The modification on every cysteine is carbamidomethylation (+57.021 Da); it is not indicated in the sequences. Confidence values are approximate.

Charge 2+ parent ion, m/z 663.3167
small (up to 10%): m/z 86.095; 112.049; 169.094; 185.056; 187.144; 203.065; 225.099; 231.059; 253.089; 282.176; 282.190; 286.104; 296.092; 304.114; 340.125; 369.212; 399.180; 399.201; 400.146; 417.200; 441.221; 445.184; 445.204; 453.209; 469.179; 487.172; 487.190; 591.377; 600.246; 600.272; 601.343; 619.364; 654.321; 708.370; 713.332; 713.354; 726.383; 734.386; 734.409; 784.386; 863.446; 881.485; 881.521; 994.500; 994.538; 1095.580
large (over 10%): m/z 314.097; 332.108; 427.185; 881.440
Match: DDTIPAIISHDE 0.99
Modified residues: none
Elemental formula: C56H88N14O23
Precursor error: +3.1 ppm
Share of listed intensity explained: 74%
Cleavages seen: 8 of 11
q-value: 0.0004
Protein: Methionine aminopeptidase (map, P0AE20)
Protein positions: 253-264
Organism: Escherichia coli
Measured neutral mass: 1324.619 Da
Order not shown by the fragments: H10-E12
Peak labels:
86.095 → imm(L/I)
203.065 → a(2)
225.099 → internal SH
231.059 → b(2)
304.114 → a(3)
314.097 → b(3)-H2O
332.108 → b(3)
340.125 → internal SHD
400.146 → y(3)
427.185 → b(4)-H2O
441.221 → y(8) 2+
453.209 → internal ISHD
487.172 → y(4)
600.272 → y(5)
654.321 → precursor-H2O 2+
708.370 → b(7)-H2O
713.354 → y(6)
784.386 → y(7)
881.440 → y(8)
994.538 → y(9)
1095.580 → y(10)

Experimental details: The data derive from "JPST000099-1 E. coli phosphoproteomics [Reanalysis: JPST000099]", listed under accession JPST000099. Organism: Escherichia coli. The sample: extract: phosphopeptide enrichment. Digest: trypsin. For these measurements the instrument was TripleTOF 5600.